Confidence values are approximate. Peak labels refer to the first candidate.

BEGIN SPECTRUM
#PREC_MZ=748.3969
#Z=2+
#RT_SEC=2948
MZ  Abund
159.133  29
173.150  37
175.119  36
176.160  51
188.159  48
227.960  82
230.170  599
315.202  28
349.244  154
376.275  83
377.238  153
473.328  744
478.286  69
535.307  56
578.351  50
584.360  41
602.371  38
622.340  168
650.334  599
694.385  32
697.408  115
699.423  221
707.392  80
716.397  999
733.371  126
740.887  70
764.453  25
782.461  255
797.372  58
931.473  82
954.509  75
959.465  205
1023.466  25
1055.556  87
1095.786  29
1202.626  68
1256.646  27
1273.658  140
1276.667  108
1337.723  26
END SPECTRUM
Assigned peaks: 376.275 = y1 +K(+229.16), 473.328 = y2 +P, 602.371 = y3 +E, 699.423 = y4 +P, 377.238 = b1 +(+229.16)-F, 478.286 = b2 +T, 535.307 = b3 +G, 650.334 = b4 +D, 797.372 = b5 +M(+15.99), 1023.466 = b7 +PE, 584.360 = y3-H2O, 782.461 = y5-CH4SO, 954.509 = y7-CH4SO, 1055.556 = y8-CH4SO, 733.371 = b5-CH4SO, 959.465 = b7-CH4SO, 349.244 = a1, 622.340 = a4, 716.397 = precursor-CH4SO++, 230.170 = tag ion
Interpretation: (+229.16)-FTGDM(+15.99)PEPK(+229.16) (confidence 99%)
Modified residues: a TMT 6/10/11-plex tag on the N-terminus, oxidation on M5 and a TMT 6/10/11-plex tag on K9
Monoisotopic mass: 1494.7794 Da
Mass error: -0.1 ppm
Matched intensity: 80%
Bond coverage: 8 of 8
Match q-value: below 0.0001
Protein match: Myosin-VIIa (ck, Q9V3Z6)
Location: 1039-1047
Organism: Drosophila melanogaster
Stretches of unproven order: none

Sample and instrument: Derived from Drosophila melanogaster. Recorded for this sample: material: embryos; time: 18-24 h after egg laying; extract: anti-HA immunoprecipitation; mixed conditions: BRWD3-HA IP and Oregon-R control IP, 3 replicates each. The proteins were cleaved with trypsin. Fragmentation was carried out by HCD, with Orbitrap Fusion as the instrument.